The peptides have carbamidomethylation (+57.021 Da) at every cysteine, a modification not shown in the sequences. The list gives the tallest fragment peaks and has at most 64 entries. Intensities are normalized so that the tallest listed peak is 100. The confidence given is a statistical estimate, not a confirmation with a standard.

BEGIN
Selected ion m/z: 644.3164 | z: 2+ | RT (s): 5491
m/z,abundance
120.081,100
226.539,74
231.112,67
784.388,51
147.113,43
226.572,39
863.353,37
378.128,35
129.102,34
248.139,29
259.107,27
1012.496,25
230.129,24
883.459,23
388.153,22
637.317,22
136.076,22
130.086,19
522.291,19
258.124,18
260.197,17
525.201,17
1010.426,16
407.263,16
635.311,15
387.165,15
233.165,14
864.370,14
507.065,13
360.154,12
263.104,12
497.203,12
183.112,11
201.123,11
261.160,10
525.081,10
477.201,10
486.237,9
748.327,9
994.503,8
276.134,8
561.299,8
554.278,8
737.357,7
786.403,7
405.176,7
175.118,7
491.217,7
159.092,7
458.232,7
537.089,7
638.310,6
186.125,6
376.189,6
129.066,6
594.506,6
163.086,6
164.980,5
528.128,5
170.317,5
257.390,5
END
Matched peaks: 120.081: imm(F), 129.102: y1-18, 130.086: y1-17, 147.113: y1, 233.165: int. FI-28, 248.139: a2, 258.124: b2-18, 259.107: b2-17, 260.197: y2, 261.160: int. FI, 263.104: int. FD, 276.134: b2, 376.189: int. FEV, 378.128: int. FDD, 387.165: b3-18, 388.153: b3-17, 405.176: b3, 407.263: y3, 477.201: int. VFDD, 486.237: b4-18, 522.291: y4, 635.311: parent-18(2+), 637.317: y5, 748.327: b6-18, 784.388: y6, 863.353: b7-18, 883.459: y7, 1010.426: b8-18, 1012.496: y8
Peptide candidates:
1. QFEVFDDFIK 0.99
Molecular formula: C62H86N12O18; Calculated monoisotopic mass: 1286.6183 Da; Matched intensity: 60%; Protein match: Diguanylate cyclase (CBS1_08355, A0ABX5QT80); Position in protein: 52-61; Protein's organism: Fervidobacterium changbaicum

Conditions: Sampled organism(s): Fervidobacterium changbaicum. The proteins had been digested by trypsin. Instrument: Orbitrap Exploris 480.